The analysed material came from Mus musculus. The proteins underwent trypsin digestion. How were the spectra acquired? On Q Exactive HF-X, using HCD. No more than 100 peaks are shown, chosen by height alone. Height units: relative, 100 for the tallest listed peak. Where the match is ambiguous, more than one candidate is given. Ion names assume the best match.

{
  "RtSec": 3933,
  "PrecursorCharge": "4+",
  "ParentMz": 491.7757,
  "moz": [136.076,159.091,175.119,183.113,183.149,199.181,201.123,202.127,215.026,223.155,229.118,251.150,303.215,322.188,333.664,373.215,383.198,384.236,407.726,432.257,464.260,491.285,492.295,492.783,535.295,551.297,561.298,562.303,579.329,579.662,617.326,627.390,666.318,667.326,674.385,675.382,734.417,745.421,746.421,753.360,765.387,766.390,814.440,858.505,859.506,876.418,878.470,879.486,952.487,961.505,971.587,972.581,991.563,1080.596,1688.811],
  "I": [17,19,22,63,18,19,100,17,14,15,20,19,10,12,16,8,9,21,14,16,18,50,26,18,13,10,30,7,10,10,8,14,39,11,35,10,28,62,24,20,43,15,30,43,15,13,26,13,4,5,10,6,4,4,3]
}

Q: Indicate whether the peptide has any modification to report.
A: No reportable modification.

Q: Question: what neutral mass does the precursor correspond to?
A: Take the m/z, subtract 1.00728, multiply what remains by 4, and you get 1963.074 Da.

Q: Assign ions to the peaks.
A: 303.215 y2 +RK; 432.257 y3 +E; 561.298 y4 +E; 674.385 y5 +L; 745.421 y6 +A; 373.215 y6^2; 858.505 y7 +L; 971.587 y8 +I; 579.329 y15^3; 229.118 b2 +EV; 464.260 b4-H2O; 535.295 b5-H2O; 876.418 b8-H2O; 201.123 a2; 551.297 int PRAPE; 666.318 int PRAPED; 202.127 a2 isotope; 562.303 y4 isotope; 579.662 y15^3 isotope; 667.326 int PRAPED isotope; 675.382 y5 isotope; 746.421 y6 isotope; 859.506 y7 isotope

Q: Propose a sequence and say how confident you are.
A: EVPRAPEDVILALEERK, probability 0.95

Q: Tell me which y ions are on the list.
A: y2, y3, y4, y5, y6, y7, y8 and y15.

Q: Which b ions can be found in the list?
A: b2.

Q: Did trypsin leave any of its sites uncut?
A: 2; cleavage was missed after R4 and R16.

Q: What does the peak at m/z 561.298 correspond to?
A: At m/z 561.298: y4, corresponding to the last 4 residues (EERK), charge 1+.